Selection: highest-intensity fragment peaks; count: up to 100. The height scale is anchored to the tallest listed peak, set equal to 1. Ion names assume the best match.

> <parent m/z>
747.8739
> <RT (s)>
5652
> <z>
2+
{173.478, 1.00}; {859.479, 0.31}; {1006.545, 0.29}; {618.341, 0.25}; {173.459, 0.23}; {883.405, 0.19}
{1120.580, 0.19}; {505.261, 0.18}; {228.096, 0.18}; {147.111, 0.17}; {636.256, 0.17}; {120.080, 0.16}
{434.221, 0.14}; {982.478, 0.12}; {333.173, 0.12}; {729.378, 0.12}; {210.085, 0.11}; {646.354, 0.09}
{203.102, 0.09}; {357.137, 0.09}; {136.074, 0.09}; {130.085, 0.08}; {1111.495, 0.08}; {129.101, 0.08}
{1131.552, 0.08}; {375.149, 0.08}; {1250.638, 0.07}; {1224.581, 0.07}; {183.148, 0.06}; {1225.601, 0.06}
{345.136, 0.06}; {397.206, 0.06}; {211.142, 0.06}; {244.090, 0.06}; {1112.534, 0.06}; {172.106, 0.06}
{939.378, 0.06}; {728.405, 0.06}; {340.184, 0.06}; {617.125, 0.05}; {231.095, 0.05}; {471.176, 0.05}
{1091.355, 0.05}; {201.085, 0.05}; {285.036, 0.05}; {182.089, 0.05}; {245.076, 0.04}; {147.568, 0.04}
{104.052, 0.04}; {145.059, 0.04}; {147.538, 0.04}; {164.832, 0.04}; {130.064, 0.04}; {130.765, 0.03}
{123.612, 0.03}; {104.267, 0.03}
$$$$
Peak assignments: 147.111 is y_1+ | 333.173 is y_3+ | 434.221 is y_4+ | 505.261 is y_5+ | 618.341 is y_6+ | 859.479 is y_8+ | 1006.545 is y_9+ | 1120.580 is y_10+ | 145.059 is b_1+ | 375.149 is b_3+ | 636.256 is b_5+ | 129.101 is y_1-H2O+ | 130.085 is y_1-NH3+ | 729.378 is y_7-NH3+ | 228.096 is b_2-H2O+ | 357.137 is b_3-H2O+ | 471.176 is b_4-H2O+ | 203.102 is internal TE-CO | 231.095 is internal TE | 244.090 is internal EN | 345.136 is internal TEN | 120.080 is immonium F
Call: [Carbamyl]-TTENFLQLATGEK
How sure: 0.90
Modifications: carbamylation on the N-terminus
Formula: C64H103N17O24
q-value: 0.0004
Observed mass: 1493.733 Da

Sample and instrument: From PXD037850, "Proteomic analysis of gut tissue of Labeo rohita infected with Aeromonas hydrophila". The specimen is from Labeo rohita. Protease: trypsin. How were the spectra acquired? On Orbitrap Fusion, using HCD.